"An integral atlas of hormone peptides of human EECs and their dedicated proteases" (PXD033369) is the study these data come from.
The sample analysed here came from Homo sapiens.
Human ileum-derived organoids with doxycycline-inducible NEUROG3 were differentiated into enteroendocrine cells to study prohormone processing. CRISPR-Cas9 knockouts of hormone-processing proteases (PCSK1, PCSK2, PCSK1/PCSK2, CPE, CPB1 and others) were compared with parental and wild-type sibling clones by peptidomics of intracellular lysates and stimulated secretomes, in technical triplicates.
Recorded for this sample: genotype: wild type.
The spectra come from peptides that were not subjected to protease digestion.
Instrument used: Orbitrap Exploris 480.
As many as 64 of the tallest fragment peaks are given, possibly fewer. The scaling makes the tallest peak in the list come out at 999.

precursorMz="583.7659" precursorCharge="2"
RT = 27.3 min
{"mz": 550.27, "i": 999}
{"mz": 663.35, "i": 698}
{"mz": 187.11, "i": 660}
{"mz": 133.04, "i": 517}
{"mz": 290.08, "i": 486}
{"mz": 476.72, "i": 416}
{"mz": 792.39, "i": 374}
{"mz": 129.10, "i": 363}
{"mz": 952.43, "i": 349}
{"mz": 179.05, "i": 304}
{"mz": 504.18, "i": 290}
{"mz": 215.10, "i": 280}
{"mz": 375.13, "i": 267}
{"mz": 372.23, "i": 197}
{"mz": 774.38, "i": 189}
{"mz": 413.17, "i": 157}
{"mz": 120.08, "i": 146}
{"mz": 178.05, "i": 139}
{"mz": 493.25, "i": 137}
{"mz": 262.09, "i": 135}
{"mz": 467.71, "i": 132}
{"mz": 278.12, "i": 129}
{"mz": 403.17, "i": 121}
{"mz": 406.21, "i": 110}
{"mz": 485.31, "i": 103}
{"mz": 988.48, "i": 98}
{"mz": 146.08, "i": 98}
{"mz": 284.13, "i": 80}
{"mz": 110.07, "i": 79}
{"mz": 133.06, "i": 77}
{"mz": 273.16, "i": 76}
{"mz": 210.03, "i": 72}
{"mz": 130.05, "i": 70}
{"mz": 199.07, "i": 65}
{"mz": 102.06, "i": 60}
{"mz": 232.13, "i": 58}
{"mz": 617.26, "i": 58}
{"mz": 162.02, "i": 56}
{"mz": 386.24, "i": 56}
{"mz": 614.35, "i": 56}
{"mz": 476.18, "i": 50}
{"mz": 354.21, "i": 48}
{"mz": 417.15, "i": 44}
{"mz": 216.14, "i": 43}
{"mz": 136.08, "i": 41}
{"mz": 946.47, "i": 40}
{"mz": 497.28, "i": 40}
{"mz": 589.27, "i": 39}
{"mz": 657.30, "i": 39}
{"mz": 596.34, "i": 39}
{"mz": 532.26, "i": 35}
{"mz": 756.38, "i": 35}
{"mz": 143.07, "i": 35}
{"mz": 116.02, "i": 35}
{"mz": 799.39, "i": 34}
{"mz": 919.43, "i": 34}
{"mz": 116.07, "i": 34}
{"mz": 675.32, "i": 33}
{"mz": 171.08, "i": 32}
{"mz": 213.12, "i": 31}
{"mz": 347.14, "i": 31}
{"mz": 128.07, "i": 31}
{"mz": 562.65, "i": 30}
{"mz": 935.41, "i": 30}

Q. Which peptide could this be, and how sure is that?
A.
  DVC[Carbamidomethyl]EIGSKVC[Carbamidomethyl] - confident, 99%

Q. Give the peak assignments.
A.
y_5 550.27
y_6 663.35
a_2 187.11
C(cam) immonium 133.04
internal C[Carbamidomethyl]E 290.08
y_8++ 476.72
y_7 792.39
y_8 952.43
y_1 179.05
b_4 504.18
b_2 215.10
b_3 375.13
internal GSKV 372.23
y_7-H2O 774.38
y_4 493.25
internal C[Carbamidomethyl]E-CO 262.09
y_8-H2O++ 467.71
y_2 278.12
internal C[Carbamidomethyl]EI 403.17
y_3 406.21
b_9 988.48
internal GSK 273.16
E immonium 102.06
b_5 617.26
internal IGSK 386.24
a_4 476.18
internal SK 216.14
a_5 589.27
y_5-H2O 532.26
a_3 347.14

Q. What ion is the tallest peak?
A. m/z 550.27 is assigned as y_5, that is, the last 5 residues (GSKVC), charge 1+.

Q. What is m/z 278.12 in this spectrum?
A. Ion: y_2. m/z: 278.12. Corresponds to the last 2 residues (VC), charge 1+.

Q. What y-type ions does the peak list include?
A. y1, y2, y3, y4, y5, y6, y7 and y8.

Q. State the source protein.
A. Inorganic pyrophosphatase (PPA1, Q15181), residues 121 to 130.